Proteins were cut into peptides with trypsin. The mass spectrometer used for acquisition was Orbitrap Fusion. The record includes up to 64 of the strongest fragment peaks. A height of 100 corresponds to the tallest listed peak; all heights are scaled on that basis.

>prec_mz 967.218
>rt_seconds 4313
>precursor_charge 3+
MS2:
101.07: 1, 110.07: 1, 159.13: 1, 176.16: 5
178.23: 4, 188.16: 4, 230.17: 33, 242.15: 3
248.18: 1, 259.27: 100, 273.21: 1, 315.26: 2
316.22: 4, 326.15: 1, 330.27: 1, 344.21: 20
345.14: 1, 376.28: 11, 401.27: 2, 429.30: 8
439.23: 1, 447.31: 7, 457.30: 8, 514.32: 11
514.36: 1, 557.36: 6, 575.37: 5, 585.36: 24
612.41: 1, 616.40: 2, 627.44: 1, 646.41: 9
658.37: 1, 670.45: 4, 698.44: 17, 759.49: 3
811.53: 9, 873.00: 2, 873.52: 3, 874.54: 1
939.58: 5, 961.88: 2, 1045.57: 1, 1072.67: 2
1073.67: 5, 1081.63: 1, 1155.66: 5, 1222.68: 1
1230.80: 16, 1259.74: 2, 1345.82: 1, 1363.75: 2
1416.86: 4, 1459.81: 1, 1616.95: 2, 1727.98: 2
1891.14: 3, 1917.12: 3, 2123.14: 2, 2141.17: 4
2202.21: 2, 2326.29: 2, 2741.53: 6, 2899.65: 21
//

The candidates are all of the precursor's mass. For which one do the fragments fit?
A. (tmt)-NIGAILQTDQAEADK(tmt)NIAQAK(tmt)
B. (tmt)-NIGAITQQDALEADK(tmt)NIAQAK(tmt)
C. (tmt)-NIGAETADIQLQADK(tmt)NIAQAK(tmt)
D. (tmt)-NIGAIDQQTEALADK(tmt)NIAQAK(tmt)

Answer: A, (tmt)-NIGAILQTDQAEADK(tmt)NIAQAK(tmt). Matched b and y ion counts: 20 for A, 16 for B, 14 for C and 16 for D.

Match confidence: 0.99
Fragment ions: {"101.07": "imm Q", "230.17": "intact tag", "242.15": "int(LQ)", "316.22": "a1", "344.21": "b1", "345.14": "int(QTD)", "376.28": "y1", "429.30": "a2", "447.31": "y2", "457.30": "b2", "514.32": "b3", "557.36": "y3-H2O", "575.37": "y3", "585.36": "b4", "646.41": "y4", "658.37": "int(ADK(tmt)N)", "670.45": "a5", "698.44": "b5", "759.49": "y5", "811.53": "b6", "873.00": "y12(2+)", "939.58": "b7", "1155.66": "b9", "1230.80": "y7", "1345.82": "y8", "1416.86": "y9", "1616.95": "y11", "1727.98": "y12-NH3", "2123.14": "b16-H2O", "2141.17": "b16", "2202.21": "y16", "2899.65": "precursor"}